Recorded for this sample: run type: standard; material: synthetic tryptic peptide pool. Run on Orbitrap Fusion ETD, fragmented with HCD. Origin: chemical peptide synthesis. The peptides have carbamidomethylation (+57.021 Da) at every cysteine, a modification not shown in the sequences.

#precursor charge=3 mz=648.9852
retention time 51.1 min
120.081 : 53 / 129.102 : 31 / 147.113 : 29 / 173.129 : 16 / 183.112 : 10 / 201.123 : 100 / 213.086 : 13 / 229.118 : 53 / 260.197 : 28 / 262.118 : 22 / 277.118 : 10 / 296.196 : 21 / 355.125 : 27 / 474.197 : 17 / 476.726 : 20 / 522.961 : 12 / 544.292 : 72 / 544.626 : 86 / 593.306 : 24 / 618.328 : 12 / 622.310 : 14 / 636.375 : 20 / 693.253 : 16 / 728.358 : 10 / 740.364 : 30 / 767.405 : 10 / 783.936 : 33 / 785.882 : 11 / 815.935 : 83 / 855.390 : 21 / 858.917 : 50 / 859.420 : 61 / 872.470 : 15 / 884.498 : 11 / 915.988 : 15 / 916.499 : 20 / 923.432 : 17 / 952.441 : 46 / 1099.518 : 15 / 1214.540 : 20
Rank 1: VEFNLKDFPDFSMDLK
Probability correct: 0.99
Lower-ranked matches: none in contention
Modifications: none; Bonds covered: 10 of 15; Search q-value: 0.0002; Order not fixed by the main ion series: F3-N4, L5-K6, F11-D14
Fragment ions: [(147.113, "y1"), (260.197, "y2"), (740.364, "y6"), (855.390, "y7"), (952.441, "y8"), (476.726, "y8++"), (1099.518, "y9"), (1214.540, "y10"), (728.358, "y12++"), (858.917, "y14++"), (923.432, "y15++"), (229.118, "b2"), (129.102, "y1-H2O"), (201.123, "a2"), (213.086, "int(PD)"), (262.118, "int(FN)"), (277.118, "int(EF)"), (693.253, "int(PDFSMD)"), (120.081, "immonium F"), (859.420, "y14++ isotope")]